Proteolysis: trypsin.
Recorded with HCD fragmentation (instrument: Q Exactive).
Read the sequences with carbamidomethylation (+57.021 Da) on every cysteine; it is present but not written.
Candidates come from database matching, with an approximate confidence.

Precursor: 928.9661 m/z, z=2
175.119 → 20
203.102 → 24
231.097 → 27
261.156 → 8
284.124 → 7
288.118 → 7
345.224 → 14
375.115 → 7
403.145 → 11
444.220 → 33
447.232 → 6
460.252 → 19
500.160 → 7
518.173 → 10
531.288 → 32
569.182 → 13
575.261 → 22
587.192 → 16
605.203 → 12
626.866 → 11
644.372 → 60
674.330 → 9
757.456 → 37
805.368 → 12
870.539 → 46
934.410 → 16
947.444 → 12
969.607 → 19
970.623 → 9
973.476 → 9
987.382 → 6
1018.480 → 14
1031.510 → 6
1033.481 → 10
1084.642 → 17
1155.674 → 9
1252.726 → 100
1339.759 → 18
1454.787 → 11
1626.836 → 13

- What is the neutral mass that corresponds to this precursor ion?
  The neutral mass is 1855.918 Da, from (m/z − 1.00728) × 2.

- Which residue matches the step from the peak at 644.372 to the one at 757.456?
  Subtraction gives 113.084, which matches the residue mass of leucine or isoleucine (L/I) (113.084).

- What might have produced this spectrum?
  - TEGDDSPADVLILADVAR - 99%

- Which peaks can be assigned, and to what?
  y1+	175.119
a2+	203.102
b2+	231.097
int. PAD	284.124
b3+	288.118
y3+	345.224
int. GDDS	375.115
b4+	403.145
y4+	460.252
b5-H2O+	500.160
b5+	518.173
y5+	531.288
b6-H2O+	587.192
b6+	605.203
y12++	626.866
y6+	644.372
y7+	757.456
y8+	870.539
y9+	969.607
b10+	987.382
y10+	1084.642
y11+	1155.674
y12+	1252.726
y13+	1339.759
y14+	1454.787
y16+	1626.836

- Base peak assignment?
  For m/z 1252.726, the assignment is y12+: the last 12 residues (PADVLILADVAR), charge 1+.

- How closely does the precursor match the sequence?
  From the calculated m/z, 928.9654, an error of +0.7 ppm follows.

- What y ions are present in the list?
  y1, y3, y4, y5, y6, y7, y8, y9, y10, y11, y12, y13, y14 and y16.